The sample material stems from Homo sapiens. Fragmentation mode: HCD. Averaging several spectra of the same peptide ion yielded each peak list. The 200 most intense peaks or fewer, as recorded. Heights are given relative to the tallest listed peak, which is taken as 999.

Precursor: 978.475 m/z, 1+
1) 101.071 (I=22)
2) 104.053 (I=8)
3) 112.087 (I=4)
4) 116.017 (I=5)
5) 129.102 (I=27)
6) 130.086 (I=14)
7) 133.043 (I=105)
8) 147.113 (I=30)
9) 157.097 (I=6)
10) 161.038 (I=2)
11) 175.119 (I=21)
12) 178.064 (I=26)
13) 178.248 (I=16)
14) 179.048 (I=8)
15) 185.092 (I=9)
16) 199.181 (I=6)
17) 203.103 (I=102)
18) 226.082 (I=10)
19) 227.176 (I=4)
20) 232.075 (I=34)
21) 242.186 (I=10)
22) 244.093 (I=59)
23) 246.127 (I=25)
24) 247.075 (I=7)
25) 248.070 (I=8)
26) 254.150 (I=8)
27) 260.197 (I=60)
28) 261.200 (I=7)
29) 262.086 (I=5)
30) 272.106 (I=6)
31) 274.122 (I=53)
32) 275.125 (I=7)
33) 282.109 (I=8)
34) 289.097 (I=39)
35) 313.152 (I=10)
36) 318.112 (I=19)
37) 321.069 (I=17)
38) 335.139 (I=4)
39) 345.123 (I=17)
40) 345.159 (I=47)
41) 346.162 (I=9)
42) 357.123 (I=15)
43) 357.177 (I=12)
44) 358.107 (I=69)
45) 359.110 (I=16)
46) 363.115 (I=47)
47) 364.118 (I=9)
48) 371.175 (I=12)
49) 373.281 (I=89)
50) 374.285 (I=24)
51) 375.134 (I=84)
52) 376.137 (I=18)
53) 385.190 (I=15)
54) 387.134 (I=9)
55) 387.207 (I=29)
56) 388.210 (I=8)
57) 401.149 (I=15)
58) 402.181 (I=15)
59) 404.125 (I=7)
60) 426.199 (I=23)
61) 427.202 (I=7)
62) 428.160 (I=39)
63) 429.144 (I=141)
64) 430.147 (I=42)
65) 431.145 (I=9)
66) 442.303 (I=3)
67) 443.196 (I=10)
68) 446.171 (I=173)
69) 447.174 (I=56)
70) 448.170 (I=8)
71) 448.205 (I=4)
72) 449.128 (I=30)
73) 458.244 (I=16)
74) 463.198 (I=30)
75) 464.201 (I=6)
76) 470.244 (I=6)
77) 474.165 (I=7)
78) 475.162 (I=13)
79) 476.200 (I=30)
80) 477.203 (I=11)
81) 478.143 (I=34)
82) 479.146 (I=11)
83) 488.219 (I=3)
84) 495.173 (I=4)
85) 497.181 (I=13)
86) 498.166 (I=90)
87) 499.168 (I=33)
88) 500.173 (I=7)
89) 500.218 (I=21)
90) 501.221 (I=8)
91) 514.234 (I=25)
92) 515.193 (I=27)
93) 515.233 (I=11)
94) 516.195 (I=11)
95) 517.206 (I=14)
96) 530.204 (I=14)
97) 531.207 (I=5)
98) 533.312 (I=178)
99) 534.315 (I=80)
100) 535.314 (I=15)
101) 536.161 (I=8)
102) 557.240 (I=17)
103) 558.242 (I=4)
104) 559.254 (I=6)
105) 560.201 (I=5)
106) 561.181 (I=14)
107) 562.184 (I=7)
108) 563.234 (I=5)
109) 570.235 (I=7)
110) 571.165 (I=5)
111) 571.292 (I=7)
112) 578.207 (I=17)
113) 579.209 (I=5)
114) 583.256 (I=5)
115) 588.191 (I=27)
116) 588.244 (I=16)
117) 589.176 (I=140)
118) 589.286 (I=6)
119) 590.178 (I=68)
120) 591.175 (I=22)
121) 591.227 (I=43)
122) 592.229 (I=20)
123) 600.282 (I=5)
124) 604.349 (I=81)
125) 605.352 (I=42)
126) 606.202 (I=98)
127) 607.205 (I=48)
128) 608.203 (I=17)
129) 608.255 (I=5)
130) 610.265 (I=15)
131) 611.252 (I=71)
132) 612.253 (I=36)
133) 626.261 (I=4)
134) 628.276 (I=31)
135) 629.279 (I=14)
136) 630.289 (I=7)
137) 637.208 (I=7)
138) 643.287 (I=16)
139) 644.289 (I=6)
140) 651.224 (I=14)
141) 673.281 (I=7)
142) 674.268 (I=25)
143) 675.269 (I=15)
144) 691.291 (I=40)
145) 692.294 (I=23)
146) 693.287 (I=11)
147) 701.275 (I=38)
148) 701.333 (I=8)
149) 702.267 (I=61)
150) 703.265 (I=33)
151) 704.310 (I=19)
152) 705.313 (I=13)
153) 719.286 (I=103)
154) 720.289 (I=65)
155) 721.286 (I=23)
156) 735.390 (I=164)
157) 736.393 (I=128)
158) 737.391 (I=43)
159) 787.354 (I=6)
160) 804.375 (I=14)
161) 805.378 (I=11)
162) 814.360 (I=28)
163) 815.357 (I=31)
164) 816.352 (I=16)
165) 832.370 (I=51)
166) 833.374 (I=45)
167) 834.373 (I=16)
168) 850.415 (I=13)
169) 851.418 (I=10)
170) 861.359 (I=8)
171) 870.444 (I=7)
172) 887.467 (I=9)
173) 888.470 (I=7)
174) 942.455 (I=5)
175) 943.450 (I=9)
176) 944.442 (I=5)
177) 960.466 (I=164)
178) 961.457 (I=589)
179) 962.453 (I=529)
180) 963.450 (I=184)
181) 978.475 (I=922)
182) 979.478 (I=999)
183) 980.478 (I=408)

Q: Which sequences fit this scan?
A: QDMAC(cam)LLK
ID confidence: near certain, 99%

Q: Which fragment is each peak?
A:
m/z 147.113: y1
m/z 260.197: y2
m/z 373.281: y3
m/z 533.312: y4
m/z 604.349: y5
m/z 735.390: y6
m/z 850.415: y7
m/z 244.093: b2
m/z 375.134: b3
m/z 446.171: b4
m/z 606.202: b5
m/z 719.286: b6
m/z 832.370: b7
m/z 129.102: y1-H2O
m/z 242.186: y2-H2O
m/z 428.160: b4-H2O
m/z 429.144: b4-NH3
m/z 588.191: b5-H2O
m/z 589.176: b5-NH3
m/z 701.275: b6-H2O
m/z 814.360: b7-H2O
m/z 101.071: a1
m/z 578.207: a5
m/z 691.291: a6
m/z 804.375: a7
m/z 960.466: p-H2O
m/z 961.457: p-NH3
m/z 978.475: p
m/z 199.181: internal-LL-CO
m/z 227.176: internal-LL
m/z 232.075: internal-AC(cam)
m/z 246.127: internal-C(cam)L-CO
m/z 247.075: internal-DM
m/z 274.122: internal-C(cam)L
m/z 318.112: internal-DMA
m/z 345.159: internal-AC(cam)L
m/z 363.115: internal-MAC(cam)
m/z 387.207: internal-C(cam)LL
m/z 458.244: internal-AC(cam)LL
m/z 476.200: internal-MAC(cam)L
m/z 478.143: internal-DMAC(cam)
m/z 104.053: imm. M
m/z 133.043: imm. C(cam)
m/z 261.200: y2 iso1
m/z 275.125: internal-C(cam)L iso1
m/z 346.162: internal-AC(cam)L iso1
m/z 364.118: internal-MAC(cam) iso1
m/z 374.285: y3 iso1
m/z 376.137: b3 iso1
m/z 388.210: internal-C(cam)LL iso1
m/z 430.147: b4-NH3 iso1
m/z 431.145: b4-NH3 iso2
m/z 447.174: b4 iso1
m/z 448.170: b4 iso2
m/z 477.203: internal-MAC(cam)L iso1
m/z 479.146: internal-DMAC(cam) iso1
m/z 534.315: y4 iso1
m/z 535.314: y4 iso2
m/z 579.209: a5 iso1
m/z 590.178: b5-NH3 iso1
m/z 591.175: b5-NH3 iso2
m/z 605.352: y5 iso1
m/z 607.205: b5 iso1
m/z 608.203: b5 iso2
m/z 692.294: a6 iso1
m/z 693.287: a6 iso2
m/z 720.289: b6 iso1
m/z 721.286: b6 iso2
m/z 736.393: y6 iso1
m/z 737.391: y6 iso2
m/z 805.378: a7 iso1
m/z 833.374: b7 iso1
m/z 834.373: b7 iso2
m/z 851.418: y7 iso1
m/z 962.453: p-NH3 iso1
m/z 963.450: p-NH3 iso2
m/z 979.478: p iso1
m/z 980.478: p iso2

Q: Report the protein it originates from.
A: Keratin, type II cuticular Hb2 (KRT82, Q9NSB4), residues 394 to 401 (shared; other genes: 1).

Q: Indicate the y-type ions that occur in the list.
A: y1, y2, y3, y4, y5, y6 and y7.